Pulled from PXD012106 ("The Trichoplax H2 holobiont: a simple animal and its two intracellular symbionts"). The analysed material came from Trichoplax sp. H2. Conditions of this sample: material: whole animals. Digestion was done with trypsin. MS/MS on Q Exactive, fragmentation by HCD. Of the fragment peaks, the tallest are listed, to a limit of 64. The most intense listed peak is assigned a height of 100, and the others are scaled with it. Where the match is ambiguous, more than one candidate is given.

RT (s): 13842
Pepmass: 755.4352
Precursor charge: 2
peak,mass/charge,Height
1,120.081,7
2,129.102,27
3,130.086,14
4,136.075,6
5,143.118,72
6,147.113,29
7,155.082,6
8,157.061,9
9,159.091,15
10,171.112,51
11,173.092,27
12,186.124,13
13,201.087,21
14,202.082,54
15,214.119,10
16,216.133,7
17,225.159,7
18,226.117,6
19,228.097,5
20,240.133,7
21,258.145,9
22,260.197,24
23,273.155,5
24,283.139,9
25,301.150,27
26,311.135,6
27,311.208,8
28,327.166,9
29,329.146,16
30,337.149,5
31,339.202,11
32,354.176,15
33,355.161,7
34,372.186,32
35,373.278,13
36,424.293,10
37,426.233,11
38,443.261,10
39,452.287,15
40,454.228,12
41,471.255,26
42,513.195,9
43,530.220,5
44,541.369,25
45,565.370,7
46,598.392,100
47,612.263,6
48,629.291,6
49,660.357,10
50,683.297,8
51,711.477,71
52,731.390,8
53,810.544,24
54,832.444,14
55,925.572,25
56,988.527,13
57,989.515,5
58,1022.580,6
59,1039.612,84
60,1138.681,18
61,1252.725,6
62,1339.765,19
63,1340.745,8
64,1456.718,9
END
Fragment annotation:
y1 +K: 147.11
y2 +I: 260.20
y3 +L: 373.28
y5 +PA: 541.37
y6 +G: 598.39
y7 +I: 711.48
y8 +V: 810.54
y9 +D: 925.57
y10 +N: 1039.61
y11 +V: 1138.68
y12 +N: 1252.73
y13 +S: 1339.77
b2 +AV: 171.11
b3 +S: 258.15
b4 +N: 372.19
b5 +V: 471.26
y1-H2O: 129.10
y1-NH3: 130.09
y10-NH3: 1022.58
b3-H2O: 240.13
b4-H2O: 354.18
b4-NH3: 355.16
b5-NH3: 454.23
b7-NH3: 683.30
a2: 143.12
a5: 443.26
int GP: 155.08
int NV-CO: 186.12
int SN: 202.08
int NV: 214.12
int GPA: 226.12
int VSN-H2O: 283.14
int VSN: 301.15
int VND: 329.15
int IGPA: 339.20
Peptide call: AVSNVNDVIGPALIK
Probability correct: 99%
Chemical formula: C67H116N18O21
Calculated mass: 1508.8562 Da
Mass error: -0.3 ppm
Bond coverage: 12 of 14
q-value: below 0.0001
Source protein: Enolase (TRIADDRAFT_37880, B3RZY5)
Protein positions: 69-83
Probably mixed in: AESSAFSKPNAWGVTAGDDLLK (3+), giving b2 201.09, y6 660.36, y7 731.39, y8 832.44, y10 988.53